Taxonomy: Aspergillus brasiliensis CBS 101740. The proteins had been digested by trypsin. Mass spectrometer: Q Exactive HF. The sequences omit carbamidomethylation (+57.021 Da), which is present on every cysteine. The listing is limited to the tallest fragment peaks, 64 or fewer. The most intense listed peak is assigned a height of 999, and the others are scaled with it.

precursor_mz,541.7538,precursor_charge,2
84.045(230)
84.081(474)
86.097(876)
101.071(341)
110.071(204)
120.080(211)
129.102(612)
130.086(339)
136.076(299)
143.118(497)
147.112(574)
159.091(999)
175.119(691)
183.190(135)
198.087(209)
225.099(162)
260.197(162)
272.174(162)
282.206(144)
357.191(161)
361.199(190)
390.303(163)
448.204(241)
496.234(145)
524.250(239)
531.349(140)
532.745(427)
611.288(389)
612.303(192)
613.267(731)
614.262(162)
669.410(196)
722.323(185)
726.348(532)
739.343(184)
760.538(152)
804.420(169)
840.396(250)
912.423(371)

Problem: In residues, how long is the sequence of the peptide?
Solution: It has 8 residues.

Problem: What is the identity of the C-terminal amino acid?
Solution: Residue: arginine (R).

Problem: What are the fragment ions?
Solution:
| m/z | ion |
|---|---|
| 175.119 | y1 |
| 361.199 | y2 |
| 611.288 | y4 |
| 739.343 | y5 |
| 840.396 | y6 |
| 722.323 | b6 |
| 225.099 | b2-H2O |
| 101.071 | a1 |
| 532.745 | prec-H2O++ |
| 84.045 | Q-NH3 immonium |
| 136.076 | Y immonium |
| 159.091 | W immonium |

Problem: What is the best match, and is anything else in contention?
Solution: QNTQSYWR (firm)

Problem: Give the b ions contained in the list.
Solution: b6.

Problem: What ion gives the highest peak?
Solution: m/z 159.091 = W immonium; the immonium ion of tryptophan.